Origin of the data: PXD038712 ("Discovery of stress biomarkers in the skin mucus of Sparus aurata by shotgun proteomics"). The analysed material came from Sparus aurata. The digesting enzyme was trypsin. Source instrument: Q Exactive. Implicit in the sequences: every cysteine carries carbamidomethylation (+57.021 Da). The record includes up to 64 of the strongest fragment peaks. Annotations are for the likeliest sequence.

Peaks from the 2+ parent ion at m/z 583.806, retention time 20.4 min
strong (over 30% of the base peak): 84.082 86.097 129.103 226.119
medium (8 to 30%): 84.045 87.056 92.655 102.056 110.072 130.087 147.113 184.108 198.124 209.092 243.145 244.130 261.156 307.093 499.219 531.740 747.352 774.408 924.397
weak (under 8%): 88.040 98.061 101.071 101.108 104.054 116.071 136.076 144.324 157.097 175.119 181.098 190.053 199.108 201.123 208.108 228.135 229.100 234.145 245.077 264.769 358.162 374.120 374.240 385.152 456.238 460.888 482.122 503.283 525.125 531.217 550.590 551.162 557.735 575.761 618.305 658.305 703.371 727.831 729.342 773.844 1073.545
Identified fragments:
84.045,imm E-H2O
84.082,imm K-NH3
86.097,imm L/I
87.056,imm N
88.040,imm D
101.108,a1+
102.056,imm E
129.103,y1-H2O+
130.087,y1-NH3+
136.076,imm Y
147.113,y1+
243.145,y2-H2O+
244.130,y2-NH3+
261.156,y2+
358.162,int(DEI)
374.120,int(EDE)
374.240,y3+
503.283,y4+
618.305,y5+
729.342,y6-H2O+
747.352,y6+
Proposed peptide: KKYEDEINK
Match confidence: 0.99
Modifications: none | Elemental formula: C51H83N13O18 | Share of listed intensity explained: 55% | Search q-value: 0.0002 | Source protein: Keratin, type II cytoskeletal 2 epidermal (KRT2, P35908) | Measured neutral mass: 1165.597 Da | Order not fixed by the main ion series: K1-Y3